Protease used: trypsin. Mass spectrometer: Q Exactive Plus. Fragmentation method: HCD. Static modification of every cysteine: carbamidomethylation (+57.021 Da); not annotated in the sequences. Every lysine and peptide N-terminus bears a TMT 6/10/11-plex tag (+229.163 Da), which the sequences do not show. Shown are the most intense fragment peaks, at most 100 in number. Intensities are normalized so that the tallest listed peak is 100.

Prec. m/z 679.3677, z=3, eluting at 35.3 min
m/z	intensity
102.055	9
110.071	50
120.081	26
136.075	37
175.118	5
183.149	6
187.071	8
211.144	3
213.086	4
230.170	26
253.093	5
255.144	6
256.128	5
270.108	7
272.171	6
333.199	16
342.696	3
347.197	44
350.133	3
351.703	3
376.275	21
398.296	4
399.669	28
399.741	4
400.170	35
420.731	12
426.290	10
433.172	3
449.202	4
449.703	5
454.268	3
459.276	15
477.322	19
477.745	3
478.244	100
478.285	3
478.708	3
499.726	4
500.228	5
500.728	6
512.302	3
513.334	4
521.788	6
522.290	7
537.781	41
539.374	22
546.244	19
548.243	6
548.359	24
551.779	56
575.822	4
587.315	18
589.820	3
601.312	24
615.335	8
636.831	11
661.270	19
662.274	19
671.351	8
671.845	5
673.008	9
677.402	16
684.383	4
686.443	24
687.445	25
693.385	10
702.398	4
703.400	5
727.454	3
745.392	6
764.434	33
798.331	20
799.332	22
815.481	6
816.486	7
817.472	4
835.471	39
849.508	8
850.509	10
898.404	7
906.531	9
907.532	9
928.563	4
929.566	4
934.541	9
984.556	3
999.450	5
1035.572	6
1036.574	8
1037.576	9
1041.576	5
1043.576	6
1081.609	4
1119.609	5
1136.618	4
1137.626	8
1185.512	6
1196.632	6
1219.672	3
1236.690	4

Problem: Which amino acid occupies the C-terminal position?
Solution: K, that is, lysine.

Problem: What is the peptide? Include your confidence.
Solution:
  GATPHFDFVASEATK, probability 99%

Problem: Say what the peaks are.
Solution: 102.06 = imm E, 110.07 = imm H, 120.08 = imm F, 230.17 = tag ion, 347.20 = b5++, 376.28 = y1, 420.73 = b6++, 459.28 = b3, 477.32 = y2, 478.24 = b7++, 548.36 = y3, 551.78 = b8++, 589.82 = y9-H2O++, 601.31 = b9++, 636.83 = b10++, 677.40 = y4, 693.39 = b5, 764.43 = y5, 835.47 = y6, 934.54 = y7, 1081.61 = y8, 1196.63 = y9

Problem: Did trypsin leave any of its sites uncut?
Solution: None present.

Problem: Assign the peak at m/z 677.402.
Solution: m/z 677.402 corresponds to y4, i.e. the last 4 residues (EATK), charge 1+.